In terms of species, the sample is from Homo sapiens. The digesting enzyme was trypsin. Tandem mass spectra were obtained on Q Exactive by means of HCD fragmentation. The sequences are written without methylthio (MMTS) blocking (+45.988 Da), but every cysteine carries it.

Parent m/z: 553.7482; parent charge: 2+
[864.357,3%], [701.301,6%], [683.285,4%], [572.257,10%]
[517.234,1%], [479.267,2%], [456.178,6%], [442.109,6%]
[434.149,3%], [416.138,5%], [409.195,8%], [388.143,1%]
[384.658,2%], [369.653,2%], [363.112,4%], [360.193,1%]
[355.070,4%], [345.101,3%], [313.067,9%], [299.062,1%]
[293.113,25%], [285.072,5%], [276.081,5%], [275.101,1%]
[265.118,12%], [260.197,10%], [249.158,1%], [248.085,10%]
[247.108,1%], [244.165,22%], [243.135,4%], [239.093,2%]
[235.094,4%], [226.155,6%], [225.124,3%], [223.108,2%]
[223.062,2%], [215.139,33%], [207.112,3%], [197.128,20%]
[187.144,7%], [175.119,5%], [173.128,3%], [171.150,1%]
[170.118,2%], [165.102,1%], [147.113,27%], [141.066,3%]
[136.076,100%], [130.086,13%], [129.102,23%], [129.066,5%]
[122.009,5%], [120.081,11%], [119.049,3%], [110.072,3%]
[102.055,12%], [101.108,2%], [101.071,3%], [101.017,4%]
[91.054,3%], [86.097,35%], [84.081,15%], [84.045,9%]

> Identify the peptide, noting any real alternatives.
ELYEYCIK
ID confidence: secure

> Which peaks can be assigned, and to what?
imm. E-18 84.045, imm. K-17 84.081, imm. L/I 86.097, imm. K 101.108, a1 102.055, y1-18 129.102, y1-17 130.086, imm. Y 136.076, y1 147.113, a2 215.139, b2-18 225.124, b2 243.135, y2 260.197, int(YE-28) 265.118, int(YE-18) 275.101, int(YC-28) 285.072, int(YE) 293.113, int(YC) 313.067, y3 409.195, int(EYC) 442.109, int(YEY) 456.178, b4-18 517.234, y4 572.257, y5-18 683.285, y5 701.301, y6 864.357

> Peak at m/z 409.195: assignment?
What appears at m/z 409.195 is y3, namely the last 3 residues (CIK), charge 1+.